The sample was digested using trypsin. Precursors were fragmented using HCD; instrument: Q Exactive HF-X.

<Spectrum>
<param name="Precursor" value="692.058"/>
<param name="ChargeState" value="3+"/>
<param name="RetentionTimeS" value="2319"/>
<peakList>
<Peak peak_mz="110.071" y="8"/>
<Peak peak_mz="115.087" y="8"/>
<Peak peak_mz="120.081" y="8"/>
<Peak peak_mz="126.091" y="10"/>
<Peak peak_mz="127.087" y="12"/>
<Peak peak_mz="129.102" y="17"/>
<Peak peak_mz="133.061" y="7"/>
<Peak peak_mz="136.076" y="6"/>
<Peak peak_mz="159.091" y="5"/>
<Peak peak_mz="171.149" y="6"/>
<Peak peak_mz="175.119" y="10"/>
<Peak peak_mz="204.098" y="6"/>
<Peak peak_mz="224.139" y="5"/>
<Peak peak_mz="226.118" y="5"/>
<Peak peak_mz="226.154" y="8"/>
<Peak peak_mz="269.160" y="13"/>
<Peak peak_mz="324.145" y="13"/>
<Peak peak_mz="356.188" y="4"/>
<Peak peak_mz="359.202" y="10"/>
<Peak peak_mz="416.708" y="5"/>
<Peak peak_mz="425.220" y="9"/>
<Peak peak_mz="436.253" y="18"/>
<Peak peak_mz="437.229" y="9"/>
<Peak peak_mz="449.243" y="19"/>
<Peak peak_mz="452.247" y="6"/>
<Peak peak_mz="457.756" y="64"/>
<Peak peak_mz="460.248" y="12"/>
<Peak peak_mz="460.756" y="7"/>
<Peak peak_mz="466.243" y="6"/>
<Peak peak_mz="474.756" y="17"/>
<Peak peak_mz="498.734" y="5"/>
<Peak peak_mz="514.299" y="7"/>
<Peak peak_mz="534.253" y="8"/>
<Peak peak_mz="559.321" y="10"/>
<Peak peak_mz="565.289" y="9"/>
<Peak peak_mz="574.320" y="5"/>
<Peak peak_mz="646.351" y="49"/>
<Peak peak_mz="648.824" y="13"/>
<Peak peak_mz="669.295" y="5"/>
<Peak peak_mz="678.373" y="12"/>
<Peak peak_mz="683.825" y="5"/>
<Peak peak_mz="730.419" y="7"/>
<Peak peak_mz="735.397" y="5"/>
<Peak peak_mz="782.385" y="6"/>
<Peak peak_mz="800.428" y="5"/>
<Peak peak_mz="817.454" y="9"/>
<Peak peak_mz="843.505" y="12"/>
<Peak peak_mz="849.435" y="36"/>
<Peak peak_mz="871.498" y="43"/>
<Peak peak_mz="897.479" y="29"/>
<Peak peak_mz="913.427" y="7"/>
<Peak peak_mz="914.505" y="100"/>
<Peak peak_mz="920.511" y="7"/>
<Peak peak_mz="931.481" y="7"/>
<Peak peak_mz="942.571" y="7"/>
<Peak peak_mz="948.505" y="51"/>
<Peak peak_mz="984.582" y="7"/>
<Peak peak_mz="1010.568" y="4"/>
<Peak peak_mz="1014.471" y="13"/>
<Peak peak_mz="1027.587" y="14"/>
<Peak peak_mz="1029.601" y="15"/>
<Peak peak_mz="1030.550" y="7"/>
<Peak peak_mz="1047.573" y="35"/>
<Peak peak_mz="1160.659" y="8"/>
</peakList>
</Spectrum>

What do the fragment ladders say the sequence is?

With a charge of 3+, the precursor at m/z 692.058 amounts to 2073.152 Da as a neutral molecule.

The y-ion series, read from the C-terminus, with a start of 19.018 (water plus a proton):
y1 175.119: +156.101 = R
y3 359.202: +184.083 = maybe P + S; order not shown
y4 460.248: +101.046 = T
y5 559.321: +99.073 = V
y6 646.351: +87.030 = S
y7 817.454: +171.103 = K(+43.01)
y8 914.505: +97.051 = P
y9 1027.587: +113.082 = L/I
The whole peptide (MH+) lies 1046.57 above the last y ion, matching a gap of unknown composition

b ions, from the N-terminus, starting at a proton (1.007):
b2 324.145: +323.138 = maybe H + W; order not shown
b3 437.229: +113.084 = L/I
b4 565.289: +128.060 = Q
b5 678.373: +113.084 = L/I
b6 735.397: +57.024 = G
b7 849.435: +114.038 = N
b8 948.505: +99.070 = V
b9 1047.573: +99.068 = V
b10 1160.659: +113.086 = L/I

These steps get as far as [323.138]LQLGNVVLPK[+43.0058]SVT[184.083]R, leaving the gaps open. Each L may be isoleucine.

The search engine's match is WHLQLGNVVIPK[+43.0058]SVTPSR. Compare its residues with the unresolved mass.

323.138 = WH (calculated 323.138)
184.083 = PS (calculated 184.085)
Calculated mass 2073.148 Da; observed 2073.152 Da.

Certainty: high
Matched peaks: y1 at 175.12; y3 at 359.20; y4 at 460.25; y5 at 559.32; y6 at 646.35; y7 at 817.45; y8 at 914.51; y8^2+ at 457.76; y9 at 1027.59; y9^2+ at 514.30; b2 at 324.15; b3 at 437.23; b4 at 565.29; b5 at 678.37; b6 at 735.40; b7 at 849.44; b7^2+ at 425.22; b8 at 948.51; b8^2+ at 474.76; b9 at 1047.57; b10 at 1160.66; y7-NH3 at 800.43; y8-NH3 at 897.48; y8-NH3^2+ at 449.24; y9-NH3 at 1010.57; b7-NH3^2+ at 416.71; b8-NH3 at 931.48; b8-NH3^2+ at 466.24; b9-NH3 at 1030.55; a8 at 920.51; int PK[+43.0058] at 269.16; Imm-H at 110.07; Imm-W at 159.09